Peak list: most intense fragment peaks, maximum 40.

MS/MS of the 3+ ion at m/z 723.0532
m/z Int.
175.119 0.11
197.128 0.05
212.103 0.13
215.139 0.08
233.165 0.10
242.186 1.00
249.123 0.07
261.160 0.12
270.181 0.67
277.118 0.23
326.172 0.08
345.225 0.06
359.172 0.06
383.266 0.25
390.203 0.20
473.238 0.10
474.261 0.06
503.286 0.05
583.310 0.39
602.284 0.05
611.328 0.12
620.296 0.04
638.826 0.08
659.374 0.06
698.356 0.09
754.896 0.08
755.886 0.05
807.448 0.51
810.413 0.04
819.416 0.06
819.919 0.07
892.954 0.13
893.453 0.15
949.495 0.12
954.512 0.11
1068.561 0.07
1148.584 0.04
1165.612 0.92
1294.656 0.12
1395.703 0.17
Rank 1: [Carbamidomethyl]-VLIFEITEPNFPVHEAVR
Reliability: moderate, 70%
Not ruled out: anything else (very low, 30%)
Measured neutral mass: 2166.138 Da
Identified fragments: 175.119 is y1, 197.128 is int PV, 212.103 is int PN, 215.139 is int IT, 233.165 is int IF-CO, 242.186 is a2, 249.123 is int FE-CO, 261.160 is int IF, 270.181 is b2, 277.118 is int FE, 345.225 is y3, 359.172 is int PNF, 383.266 is b3, 390.203 is int IFE, 503.286 is int LIFE, 583.310 is y10++, 611.328 is y5, 638.826 is y11-H2O++, 659.374 is b5, 698.356 is y12++, 754.896 is y13++, 807.448 is y7, 810.413 is y14-H2O++, 819.416 is y14++, 819.919 is y14++ isotope, 892.954 is y15++, 893.453 is y15++ isotope, 949.495 is y16++, 954.512 is y8, 1068.561 is y9, 1148.584 is y10-NH3, 1165.612 is y10, 1294.656 is y11, 1395.703 is y12

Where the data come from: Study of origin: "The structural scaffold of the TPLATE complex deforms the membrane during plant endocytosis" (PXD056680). Species sampled: Arabidopsis thaliana. Purified TPLATE complex crosslinked with DSSO in solution, reduced, alkylated, Trypsin/LysC digested; nanoLC on 50 cm μPAC C18 column, Orbitrap Fusion Lumos data-dependent acquisition with stepped HCD. Proteins were digested with trypsin.